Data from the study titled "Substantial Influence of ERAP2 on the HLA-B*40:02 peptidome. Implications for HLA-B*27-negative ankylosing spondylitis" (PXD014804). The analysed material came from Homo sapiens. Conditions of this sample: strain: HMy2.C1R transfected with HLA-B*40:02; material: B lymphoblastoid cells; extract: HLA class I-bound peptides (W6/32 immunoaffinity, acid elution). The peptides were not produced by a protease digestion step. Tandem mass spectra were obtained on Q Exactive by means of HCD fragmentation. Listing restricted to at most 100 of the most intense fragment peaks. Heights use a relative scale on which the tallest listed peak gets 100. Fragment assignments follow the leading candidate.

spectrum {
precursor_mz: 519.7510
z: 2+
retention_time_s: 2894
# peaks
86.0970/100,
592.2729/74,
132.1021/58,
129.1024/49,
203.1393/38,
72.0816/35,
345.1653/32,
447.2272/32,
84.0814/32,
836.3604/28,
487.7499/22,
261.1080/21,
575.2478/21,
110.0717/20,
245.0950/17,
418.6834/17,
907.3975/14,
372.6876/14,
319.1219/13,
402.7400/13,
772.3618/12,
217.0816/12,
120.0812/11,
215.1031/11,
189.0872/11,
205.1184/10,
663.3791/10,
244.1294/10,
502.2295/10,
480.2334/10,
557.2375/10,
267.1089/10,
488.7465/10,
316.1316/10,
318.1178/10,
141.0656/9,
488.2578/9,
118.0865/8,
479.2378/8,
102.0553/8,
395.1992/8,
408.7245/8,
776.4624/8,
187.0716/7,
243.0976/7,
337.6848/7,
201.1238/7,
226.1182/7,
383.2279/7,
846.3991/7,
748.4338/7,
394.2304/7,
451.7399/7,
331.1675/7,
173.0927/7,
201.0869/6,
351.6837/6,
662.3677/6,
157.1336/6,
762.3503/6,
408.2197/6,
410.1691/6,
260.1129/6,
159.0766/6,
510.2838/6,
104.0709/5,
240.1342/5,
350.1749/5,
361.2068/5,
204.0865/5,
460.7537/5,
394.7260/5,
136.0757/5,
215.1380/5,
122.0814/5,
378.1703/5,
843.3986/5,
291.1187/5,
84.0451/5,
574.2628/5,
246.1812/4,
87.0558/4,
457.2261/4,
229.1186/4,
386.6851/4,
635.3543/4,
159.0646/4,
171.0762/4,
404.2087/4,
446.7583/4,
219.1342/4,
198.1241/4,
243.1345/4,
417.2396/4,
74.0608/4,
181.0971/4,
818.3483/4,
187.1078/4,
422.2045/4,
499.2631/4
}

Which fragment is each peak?
immonium K-NH3 84.0814
immonium L/I 86.0970
immonium N 87.0558
immonium F 120.0812
y1 132.1021
y2 203.1393
b2-H2O 226.1182
b2 244.1294
int PM[Oxidation]A 316.1316
b6²⁺ 345.1653
y3 350.1749
y4-CH4SO 383.2279
b7-NH3²⁺ 410.1691
b7²⁺ 418.6834
y4 447.2272
precursor-CH4SO²⁺ 487.7499
b5-H2O 574.2628
b5-NH3 575.2478
b5 592.2729
b7-CH4SO 772.3618
b7-H2O 818.3483
b7 836.3604
b8-CH4SO 843.3986
y8-CH4SO 846.3991
b8 907.3975

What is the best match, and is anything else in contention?
1. KDFSNPM[Oxidation]AL - near certain

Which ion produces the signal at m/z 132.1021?
The peak at m/z 132.1021 comes from y1, that is, the last residue (L), charge 1+.

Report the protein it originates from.
Zinc finger protein 646 (ZNF646, O15015), residues 82 to 90.